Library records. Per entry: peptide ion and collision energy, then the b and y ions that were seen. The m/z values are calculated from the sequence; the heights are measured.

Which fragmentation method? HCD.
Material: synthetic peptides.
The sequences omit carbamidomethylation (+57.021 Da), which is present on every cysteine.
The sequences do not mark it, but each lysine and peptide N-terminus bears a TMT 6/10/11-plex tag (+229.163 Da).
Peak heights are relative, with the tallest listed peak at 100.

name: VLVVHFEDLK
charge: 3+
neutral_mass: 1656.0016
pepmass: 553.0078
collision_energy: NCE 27
mz: [329.239, 376.276, 389.263, 440.753, 442.323, 462.797, 489.360, 509.282, 527.318, 541.391, 558.816, 584.832, 604.387, 640.460, 641.374, 664.892, 733.429, 777.518, 880.498, 1017.557]
intensity: [1, 31, 100, 8, 2, 33, 21, 26, 38, 14, 2, 37, 30, 46, 7, 1, 33, 8, 26, 2]
assignment: ["b1", "y1", "b5^2", "y5^2", "b2", "b6^2", "y2", "y6^2", "b7^2", "b3", "y7^2", "b8^2", "y3", "b4", "b9^2", "y9^2", "y4", "b5", "y5", "y6"]

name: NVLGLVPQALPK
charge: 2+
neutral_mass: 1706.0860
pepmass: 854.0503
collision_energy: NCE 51
mz: [344.213, 376.276, 443.282, 473.328, 556.366, 586.413, 613.387, 726.471, 825.540]
intensity: [100, 18, 55, 43, 35, 2, 74, 19, 3]
assignment: ["b1", "y1", "b2", "y2", "b3", "y3", "b4", "b5", "b6"]

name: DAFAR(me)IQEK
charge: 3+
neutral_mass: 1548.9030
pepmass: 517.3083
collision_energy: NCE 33
mz: [317.192, 345.197, 373.734, 376.276, 402.732, 416.234, 459.274, 505.318, 523.303, 563.303, 567.845, 587.825, 603.364, 633.377, 634.340, 746.461]
intensity: [7, 41, 19, 52, 30, 20, 8, 78, 9, 45, 17, 24, 100, 78, 40, 39]
assignment: ["y3^2", "b1", "y4^2", "y1", "b5^2", "b2", "b6^2", "y2", "b7^2", "b3", "y7^2", "b8^2", "y8^2", "y3", "b4", "y4"]

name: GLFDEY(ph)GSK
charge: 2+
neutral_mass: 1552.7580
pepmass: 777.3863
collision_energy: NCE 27
mz: [287.192, 376.276, 400.276, 463.308, 520.329, 547.344, 662.371, 763.359, 791.414, 892.401, 1007.428, 1034.443, 1154.497, 1178.497, 1267.581]
intensity: [25, 20, 51, 5, 20, 39, 100, 26, 25, 43, 25, 8, 21, 8, 6]
assignment: ["b1", "y1", "b2", "y2", "y3", "b3", "b4", "y4", "b5", "y5", "y6", "b6", "y7", "b8", "y8"]

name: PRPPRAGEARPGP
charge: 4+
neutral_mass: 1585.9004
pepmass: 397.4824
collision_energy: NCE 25
mz: [116.071, 173.092, 242.166, 270.145, 278.515, 364.215, 368.868, 387.895, 426.246, 439.928, 455.746, 472.279, 497.283, 504.273, 552.799, 626.326, 683.347]
intensity: [29, 7, 93, 24, 11, 22, 17, 4, 9, 18, 5, 4, 33, 22, 100, 5, 4]
assignment: ["y1", "y2", "b2^2", "y3", "b5^3", "b8^3", "y11^3", "b9^3", "y4", "b10^3", "y9^2", "b11^3", "y5", "y10^2", "y11^2", "y6", "y7"]

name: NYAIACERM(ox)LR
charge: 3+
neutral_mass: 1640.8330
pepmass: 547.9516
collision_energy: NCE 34
mz: [175.119, 288.203, 296.173, 344.213, 507.276, 578.314, 604.308, 677.826, 691.398, 720.382, 734.368, 762.435]
intensity: [45, 10, 15, 20, 50, 100, 15, 5, 30, 5, 10, 15]
assignment: ["y1", "y2", "y4^2", "b1", "b2", "b3", "b8^2", "b9^2", "b4", "y5", "b10^2", "b5"]

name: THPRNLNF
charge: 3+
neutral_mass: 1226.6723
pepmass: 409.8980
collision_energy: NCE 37
mz: [166.086, 234.642, 331.218, 361.219, 418.240, 468.277, 474.782, 531.804, 760.410, 835.474]
intensity: [42, 15, 50, 39, 100, 56, 24, 40, 9, 3]
assignment: ["y1", "b2^2", "b1", "b4^2", "b5^2", "b2", "b6^2", "b7^2", "y6", "b5"]